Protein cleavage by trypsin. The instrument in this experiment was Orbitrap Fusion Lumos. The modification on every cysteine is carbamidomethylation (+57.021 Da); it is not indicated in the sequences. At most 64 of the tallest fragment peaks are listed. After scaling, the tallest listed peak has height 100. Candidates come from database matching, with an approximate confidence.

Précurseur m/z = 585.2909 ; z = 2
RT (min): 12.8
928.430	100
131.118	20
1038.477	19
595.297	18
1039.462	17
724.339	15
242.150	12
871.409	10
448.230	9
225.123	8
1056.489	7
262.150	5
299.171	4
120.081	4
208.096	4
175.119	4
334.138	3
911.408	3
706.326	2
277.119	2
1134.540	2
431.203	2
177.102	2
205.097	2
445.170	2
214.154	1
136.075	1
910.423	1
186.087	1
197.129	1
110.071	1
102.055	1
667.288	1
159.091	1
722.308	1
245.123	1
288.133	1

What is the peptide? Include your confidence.
LQGFEFWSR, firm

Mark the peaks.
102.055 -> imm E | 120.081 -> imm F | 159.091 -> imm W | 175.119 -> y1 | 177.102 -> int(GF-CO) | 186.087 -> int(QG) | 205.097 -> int(GF) | 214.154 -> a2 | 225.123 -> b2-NH3 | 242.150 -> b2 | 245.123 -> y2-NH3 | 262.150 -> y2 | 277.119 -> int(FE) | 299.171 -> b3 | 334.138 -> int(GFE) | 431.203 -> y3-NH3 | 448.230 -> y3 | 595.297 -> y4 | 706.326 -> y5-H2O | 724.339 -> y5 | 871.409 -> y6 | 910.423 -> y7-H2O | 911.408 -> y7-NH3 | 928.430 -> y7 | 1038.477 -> y8-H2O | 1039.462 -> y8-NH3 | 1056.489 -> y8

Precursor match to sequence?
The m/z calculates to 585.2905, so the error is +0.6 ppm.

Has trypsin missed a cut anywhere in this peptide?
None present.

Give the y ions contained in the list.
y1, y2, y3, y4, y5, y6, y7 and y8.

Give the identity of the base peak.
That's y7 at m/z 928.430, in other words the last 7 residues (GFEFWSR), charge 1+.